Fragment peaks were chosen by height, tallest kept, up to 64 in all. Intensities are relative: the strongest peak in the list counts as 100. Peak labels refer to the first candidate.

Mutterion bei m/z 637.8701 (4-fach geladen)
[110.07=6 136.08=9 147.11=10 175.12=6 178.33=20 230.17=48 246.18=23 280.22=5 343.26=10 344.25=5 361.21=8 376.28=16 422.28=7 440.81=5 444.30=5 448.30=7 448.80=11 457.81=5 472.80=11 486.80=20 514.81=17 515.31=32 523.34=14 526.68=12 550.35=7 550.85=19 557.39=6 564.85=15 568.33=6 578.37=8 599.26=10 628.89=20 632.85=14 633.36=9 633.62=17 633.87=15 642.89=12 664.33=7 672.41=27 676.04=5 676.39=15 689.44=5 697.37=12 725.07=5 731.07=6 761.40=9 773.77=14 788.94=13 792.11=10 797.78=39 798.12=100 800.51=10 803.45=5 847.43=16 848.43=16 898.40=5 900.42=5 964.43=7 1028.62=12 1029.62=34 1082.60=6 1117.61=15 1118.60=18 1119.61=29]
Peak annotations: [(136.08, "immonium Y"), (230.17, "whole tag"), (376.28, "y1"), (422.28, "b3 2+"), (440.81, "y3 2+"), (486.80, "b4 2+"), (523.34, "y2"), (568.33, "b5 2+"), (578.37, "y5 2+"), (632.85, "b6 2+"), (633.36, "parent-H2O 4+"), (633.62, "parent-NH3 4+"), (633.87, "parent-NH3 4+ isotope"), (642.89, "y6 2+"), (697.37, "b7 2+"), (725.07, "b11 3+"), (761.40, "b8 2+"), (788.94, "y8 2+")]
Match: [TMT6plex]-K[TMT6plex]QQEYEEQFK[TMT6plex]FK[TMT6plex] (99%)
Modifications: a TMT 6/10/11-plex tag on the N-terminus, a TMT 6/10/11-plex tag on K1, a TMT 6/10/11-plex tag on K10 and a TMT 6/10/11-plex tag on K12 | Molecular formula: C107[13C]16H190N22[15N]4O31 | Calculated monoisotopic mass: 2547.4508 Da | Precursor mass error: +0.2 ppm | Matched intensity: 26% | Bond coverage: 9 of 11 | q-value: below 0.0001 | Measured neutral mass: 2547.451 Da | Order taken from the database: K1-Q3

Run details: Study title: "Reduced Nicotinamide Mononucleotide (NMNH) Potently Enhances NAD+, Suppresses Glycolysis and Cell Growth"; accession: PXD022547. The biological material was derived from Homo sapiens. Conditions of this sample: material: cultured cells. Proteins were proteolysed with trypsin. MS instrument: Orbitrap Fusion Lumos | fragmentation: HCD.